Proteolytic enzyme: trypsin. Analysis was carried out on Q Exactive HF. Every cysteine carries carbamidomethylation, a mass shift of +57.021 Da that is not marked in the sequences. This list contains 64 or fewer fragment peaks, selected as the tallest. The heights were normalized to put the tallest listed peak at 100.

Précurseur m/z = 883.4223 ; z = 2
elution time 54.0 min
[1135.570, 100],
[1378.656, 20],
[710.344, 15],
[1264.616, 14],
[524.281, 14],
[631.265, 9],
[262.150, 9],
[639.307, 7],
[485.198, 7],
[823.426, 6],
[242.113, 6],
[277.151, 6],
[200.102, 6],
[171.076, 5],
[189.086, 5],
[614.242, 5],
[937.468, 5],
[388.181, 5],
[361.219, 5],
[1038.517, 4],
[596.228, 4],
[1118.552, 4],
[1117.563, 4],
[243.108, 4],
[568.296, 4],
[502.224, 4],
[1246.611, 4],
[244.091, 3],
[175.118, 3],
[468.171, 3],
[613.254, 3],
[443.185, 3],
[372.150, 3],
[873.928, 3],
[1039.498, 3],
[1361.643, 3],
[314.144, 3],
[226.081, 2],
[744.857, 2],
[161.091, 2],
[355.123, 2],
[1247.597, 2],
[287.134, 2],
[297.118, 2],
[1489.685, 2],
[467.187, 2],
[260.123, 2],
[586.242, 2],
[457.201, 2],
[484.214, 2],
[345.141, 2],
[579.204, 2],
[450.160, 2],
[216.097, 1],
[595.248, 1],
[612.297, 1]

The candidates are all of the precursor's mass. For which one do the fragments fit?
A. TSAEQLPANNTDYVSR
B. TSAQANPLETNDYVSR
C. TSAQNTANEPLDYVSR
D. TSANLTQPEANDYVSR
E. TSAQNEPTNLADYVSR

Answer: E
Counting the matched b and y ions gives 8 for A, 9 for B, 11 for C, 7 for D and 17 for E.

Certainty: firm
Peak identities:
161.091	a(2)+
171.076	b(2)-H2O+
175.118	y(1)+
189.086	b(2)+
200.102	int. AQ
216.097	int. TN
226.081	int. NE-H2O
242.113	b(3)-H2O+
243.108	int. QN
244.091	int. NE
260.123	b(3)+
262.150	y(2)+
287.134	int. SAQ
314.144	int. AQN
361.219	y(3)+
372.150	int. QNE
388.181	b(4)+
443.185	int. AQNE
484.214	b(5)-H2O+
485.198	b(5)-NH3+
502.224	b(5)+
524.281	y(4)+
612.297	int. PTNLAD
613.254	b(6)-H2O+
614.242	b(6)-NH3+
631.265	b(6)+
639.307	y(5)+
710.344	y(6)+
744.857	y(13)-H2O++
823.426	y(7)+
937.468	y(8)+
1038.517	y(9)+
1117.563	y(10)-H2O+
1118.552	y(10)-NH3+
1135.570	y(10)+
1246.611	y(11)-H2O+
1247.597	y(11)-NH3+
1264.616	y(11)+
1378.656	y(12)+
1489.685	y(13)-NH3+